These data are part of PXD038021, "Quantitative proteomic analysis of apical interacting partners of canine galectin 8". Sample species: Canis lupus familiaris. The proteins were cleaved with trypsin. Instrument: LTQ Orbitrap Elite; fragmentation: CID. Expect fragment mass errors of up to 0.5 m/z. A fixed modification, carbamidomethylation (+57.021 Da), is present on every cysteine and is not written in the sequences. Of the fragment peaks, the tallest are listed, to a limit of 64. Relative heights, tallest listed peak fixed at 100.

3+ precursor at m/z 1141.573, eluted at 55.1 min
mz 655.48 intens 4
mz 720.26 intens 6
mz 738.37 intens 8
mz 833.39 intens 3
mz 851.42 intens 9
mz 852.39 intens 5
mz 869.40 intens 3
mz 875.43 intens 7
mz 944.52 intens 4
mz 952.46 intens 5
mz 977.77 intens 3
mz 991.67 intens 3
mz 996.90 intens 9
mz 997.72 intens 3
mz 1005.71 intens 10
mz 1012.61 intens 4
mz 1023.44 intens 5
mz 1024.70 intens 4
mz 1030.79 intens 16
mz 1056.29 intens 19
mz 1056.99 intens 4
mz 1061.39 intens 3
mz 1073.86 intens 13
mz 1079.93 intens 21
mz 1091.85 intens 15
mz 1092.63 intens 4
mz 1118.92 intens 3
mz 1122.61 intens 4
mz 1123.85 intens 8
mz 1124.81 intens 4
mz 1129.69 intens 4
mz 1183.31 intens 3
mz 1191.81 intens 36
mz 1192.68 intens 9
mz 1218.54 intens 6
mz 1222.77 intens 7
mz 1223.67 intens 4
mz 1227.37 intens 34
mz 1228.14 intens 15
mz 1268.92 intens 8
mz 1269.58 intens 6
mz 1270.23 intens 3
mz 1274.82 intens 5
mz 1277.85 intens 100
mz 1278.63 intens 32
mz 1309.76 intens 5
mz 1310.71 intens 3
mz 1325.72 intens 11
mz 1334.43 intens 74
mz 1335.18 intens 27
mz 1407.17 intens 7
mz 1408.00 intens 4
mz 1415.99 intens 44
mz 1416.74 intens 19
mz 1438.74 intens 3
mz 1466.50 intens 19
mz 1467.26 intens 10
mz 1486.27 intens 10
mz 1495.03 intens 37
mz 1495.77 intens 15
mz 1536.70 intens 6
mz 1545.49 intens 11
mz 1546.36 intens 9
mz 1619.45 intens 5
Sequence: GEFTGTYITAVTATSNEIKESPLHGTQNTINK
Chance of being right: 0.99
Theoretical neutral mass: 3421.7001 Da; Bonds covered: 17 of 31; Protein match: Avidin (AVD, P02701); Residues: 51-82; Taxon: Gallus gallus; Precursor neutral mass: 3421.697 Da; Order taken from the database: G1-E2, V11-T12, S15-K19, P22-L23, G25-K32
Assigned peaks: y8 875.43, y9 1012.61, y11 1222.77, y12 1309.76, y12^2+ 655.48, y13 1438.74, y18^2+ 1005.71, y19^2+ 1056.29, y20^2+ 1091.85, y22^2+ 1191.81, y23^2+ 1227.37, y24^2+ 1277.85, y25^2+ 1334.43, y26^2+ 1415.99, y27^2+ 1466.50, y28^2+ 1495.03, y29^2+ 1545.49, y29^3+ 1030.79, y30^3+ 1079.93, b8 869.40, b24^2+ 1274.82, y24-H2O^2+ 1268.92, b7-H2O 738.37, b8-H2O 851.42, b9-H2O 952.46, b10-H2O 1023.44, b8-H2O isotope 852.39, y12 isotope 1310.71